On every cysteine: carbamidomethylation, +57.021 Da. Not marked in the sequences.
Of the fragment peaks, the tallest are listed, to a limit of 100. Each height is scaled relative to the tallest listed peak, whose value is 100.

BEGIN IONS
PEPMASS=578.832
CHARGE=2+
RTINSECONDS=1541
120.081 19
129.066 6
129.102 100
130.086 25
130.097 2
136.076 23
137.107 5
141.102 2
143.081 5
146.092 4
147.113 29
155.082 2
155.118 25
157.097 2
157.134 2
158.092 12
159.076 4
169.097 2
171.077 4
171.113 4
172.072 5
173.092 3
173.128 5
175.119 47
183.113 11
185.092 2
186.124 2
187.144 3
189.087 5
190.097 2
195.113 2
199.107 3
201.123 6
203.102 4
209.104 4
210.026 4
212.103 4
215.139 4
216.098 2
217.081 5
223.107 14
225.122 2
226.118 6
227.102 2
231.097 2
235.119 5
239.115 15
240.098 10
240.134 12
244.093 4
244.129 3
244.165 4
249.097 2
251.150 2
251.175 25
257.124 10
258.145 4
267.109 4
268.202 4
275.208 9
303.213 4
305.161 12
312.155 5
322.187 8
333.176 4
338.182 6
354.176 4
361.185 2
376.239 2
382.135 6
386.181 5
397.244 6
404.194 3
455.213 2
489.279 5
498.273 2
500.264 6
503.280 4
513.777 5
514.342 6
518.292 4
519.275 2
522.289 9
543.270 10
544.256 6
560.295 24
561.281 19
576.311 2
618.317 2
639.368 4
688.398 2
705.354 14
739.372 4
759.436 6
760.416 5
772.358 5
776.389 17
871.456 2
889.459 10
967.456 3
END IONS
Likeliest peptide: (+26.02)-IKELENEKK
Estimated confidence: medium
Observed mass: 1155.649 Da
Annotated peaks: 129.102 [y1-H2O+], 130.086 [y1-NH3+], 147.113 [y1+], 251.175 [b2-NH3+], 268.202 [b2+], 275.208 [y2+], 397.244 [b3+], 518.292 [y4+], 639.368 [b5+], 760.416 [y6+], 871.456 [y7-H2O+], 889.459 [y7+]

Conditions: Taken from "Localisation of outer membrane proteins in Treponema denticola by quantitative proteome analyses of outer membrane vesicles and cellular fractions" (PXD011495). Organism: Treponema denticola ATCC 35405. Experimental condition: strain: ATCC 35405. Digestion enzyme: trypsin. The instrument was Q Exactive.